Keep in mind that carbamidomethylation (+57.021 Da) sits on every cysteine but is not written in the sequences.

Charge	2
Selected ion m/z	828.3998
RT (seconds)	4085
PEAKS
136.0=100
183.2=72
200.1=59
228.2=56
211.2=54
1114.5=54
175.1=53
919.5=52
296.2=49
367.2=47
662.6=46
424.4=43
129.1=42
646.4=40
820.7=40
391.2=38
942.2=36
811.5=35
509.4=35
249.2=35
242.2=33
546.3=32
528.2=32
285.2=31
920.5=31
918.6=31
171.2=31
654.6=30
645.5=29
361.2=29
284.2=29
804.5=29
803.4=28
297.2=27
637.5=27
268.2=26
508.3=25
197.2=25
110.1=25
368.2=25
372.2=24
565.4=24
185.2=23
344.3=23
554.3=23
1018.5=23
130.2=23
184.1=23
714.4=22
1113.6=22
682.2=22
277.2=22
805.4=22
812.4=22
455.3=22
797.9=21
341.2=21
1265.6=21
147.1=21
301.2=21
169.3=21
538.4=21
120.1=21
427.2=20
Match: [-17.0265]-QLAAGSQVDASHFWR, 99%
Elemental formula: C74H106N22O22
Matched intensity: 25%
Cleavages seen: 9 of 14
Precursor neutral mass: 1654.785 Da
Order not shown by the fragments: Q1-A3, S6-Q7, A10-H12
Annotation:
y1 +R 175.1
y2 +W 361.2
y3 +F 508.3
y6 +ASH 803.4
y7 +D 918.6
y8²⁺ +V 509.4
b3 +[-17.0265]-QLA 296.2
b4 +A 367.2
b5 +G 424.4
y2-NH3 344.3
y5-H2O 714.4
a2 197.2
a3 268.2
y4 or y11²⁺ 645.5
imm. H 110.1
imm. F 120.1

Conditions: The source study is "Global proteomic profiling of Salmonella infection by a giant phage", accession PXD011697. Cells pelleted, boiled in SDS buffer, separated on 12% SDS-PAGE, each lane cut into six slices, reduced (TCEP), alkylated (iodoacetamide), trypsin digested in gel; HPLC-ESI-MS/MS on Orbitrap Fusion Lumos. Sample details: organism: Salmonella enterica serovar Typhimurium; material: cells; medium: M9CA medium with glucose. Protease for the digest: trypsin. Measured on Orbitrap Fusion Lumos. Low-resolution MS/MS; allow 0.5 m/z on fragment masses.